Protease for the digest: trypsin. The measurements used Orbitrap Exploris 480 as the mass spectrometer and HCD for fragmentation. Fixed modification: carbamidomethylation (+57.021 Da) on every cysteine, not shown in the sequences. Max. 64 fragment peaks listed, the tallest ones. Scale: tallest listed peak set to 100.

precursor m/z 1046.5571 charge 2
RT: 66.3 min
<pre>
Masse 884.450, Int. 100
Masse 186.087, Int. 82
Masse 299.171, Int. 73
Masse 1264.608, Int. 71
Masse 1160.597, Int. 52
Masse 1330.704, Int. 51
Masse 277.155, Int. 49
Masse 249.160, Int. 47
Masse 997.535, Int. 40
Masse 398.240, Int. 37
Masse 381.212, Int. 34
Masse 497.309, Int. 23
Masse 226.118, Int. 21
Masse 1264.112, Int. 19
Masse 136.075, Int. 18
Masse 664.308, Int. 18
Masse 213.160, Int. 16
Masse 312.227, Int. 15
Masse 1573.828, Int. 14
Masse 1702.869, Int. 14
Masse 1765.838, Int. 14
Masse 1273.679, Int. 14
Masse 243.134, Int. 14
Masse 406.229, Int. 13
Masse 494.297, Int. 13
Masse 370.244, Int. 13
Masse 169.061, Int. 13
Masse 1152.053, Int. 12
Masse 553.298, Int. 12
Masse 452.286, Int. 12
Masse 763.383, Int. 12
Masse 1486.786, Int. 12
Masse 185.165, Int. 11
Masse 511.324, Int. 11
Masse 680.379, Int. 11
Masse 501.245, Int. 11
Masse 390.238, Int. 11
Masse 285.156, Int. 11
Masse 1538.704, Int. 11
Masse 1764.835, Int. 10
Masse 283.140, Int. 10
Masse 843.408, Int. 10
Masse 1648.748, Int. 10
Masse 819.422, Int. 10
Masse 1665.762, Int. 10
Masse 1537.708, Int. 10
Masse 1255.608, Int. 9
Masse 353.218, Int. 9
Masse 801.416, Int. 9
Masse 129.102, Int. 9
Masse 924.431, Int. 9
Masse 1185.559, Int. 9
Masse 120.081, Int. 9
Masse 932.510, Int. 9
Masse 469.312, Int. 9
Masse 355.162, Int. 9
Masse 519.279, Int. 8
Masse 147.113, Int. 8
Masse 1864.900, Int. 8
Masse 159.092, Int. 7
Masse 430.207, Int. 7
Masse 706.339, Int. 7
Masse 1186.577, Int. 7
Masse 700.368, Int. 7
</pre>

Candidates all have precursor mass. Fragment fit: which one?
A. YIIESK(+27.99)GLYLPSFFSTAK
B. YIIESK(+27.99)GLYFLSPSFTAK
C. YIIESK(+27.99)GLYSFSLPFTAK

A, YIIESK(+27.99)GLYLPSFFSTAK. Matched b and y ions stand at 17 for A, 14 for B and 13 for C.

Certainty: 90%
Peaks accounted for: 147.113: y1; 406.229: y4; 553.298: y5; 700.368: y6; 884.450: y8; 997.535: y9; 1160.597: y10; 1273.679: y11; 1330.704: y12; 1486.786: y13; 1573.828: y14; 1702.869: y15; 277.155: b2; 390.238: b3; 519.279: b4; 819.422: b7; 932.510: b8; 129.102: y1-H2O; 801.416: b7-H2O; 249.160: a2; 243.134: internal-IE; 120.081: F immonium; 136.075: Y immonium